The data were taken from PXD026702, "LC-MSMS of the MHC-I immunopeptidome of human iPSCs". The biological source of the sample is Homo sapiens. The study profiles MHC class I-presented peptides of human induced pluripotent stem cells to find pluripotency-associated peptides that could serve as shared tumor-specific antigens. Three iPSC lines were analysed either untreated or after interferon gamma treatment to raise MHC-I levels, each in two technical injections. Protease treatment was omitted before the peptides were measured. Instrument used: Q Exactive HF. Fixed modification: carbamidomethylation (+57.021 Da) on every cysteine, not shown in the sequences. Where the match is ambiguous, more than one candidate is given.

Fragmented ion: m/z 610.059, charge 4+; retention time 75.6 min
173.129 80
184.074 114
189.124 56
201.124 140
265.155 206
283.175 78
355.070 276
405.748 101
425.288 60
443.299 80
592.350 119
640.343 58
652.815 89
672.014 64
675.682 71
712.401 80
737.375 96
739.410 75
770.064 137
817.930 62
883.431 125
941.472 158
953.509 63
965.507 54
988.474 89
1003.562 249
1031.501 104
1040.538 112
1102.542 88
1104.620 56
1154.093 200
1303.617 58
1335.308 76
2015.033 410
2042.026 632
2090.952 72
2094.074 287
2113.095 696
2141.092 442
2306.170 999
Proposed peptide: MPDGQFKDISLSDYKGKYVVF (fairly high, 90%)
Mods: none; Molecular formula: C113H169N25O33S; Theoretical neutral mass: 2436.2035 Da; Bond coverage: 5 of 20; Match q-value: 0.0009; Organism: Homo sapiens
What each peak is:
173.129 80 ?
184.074 114 ?
189.124 56 ?
201.124 140 ?
265.155 206 y2
283.175 78 ?
355.070 276 ?
405.748 101 ?
425.288 60 ?
443.299 80 ?
592.350 119 ?
640.343 58 ?
652.815 89 ?
672.014 64 ?
675.682 71 ?
712.401 80 y6
737.375 96 ?
739.410 75 ?
770.064 137 ?
817.930 62 ?
883.431 125 ?
941.472 158 ?
953.509 63 ?
965.507 54 ?
988.474 89 ?
1003.562 249 y8
1031.501 104 ?
1040.538 112 ?
1102.542 88 ?
1104.620 56 ?
1154.093 200 ?
1303.617 58 ?
1335.308 76 ?
2015.033 410 ?
2042.026 632 ?
2090.952 72 ?
2094.074 287 y18
2113.095 696 ?
2141.092 442 ?
2306.170 999 y20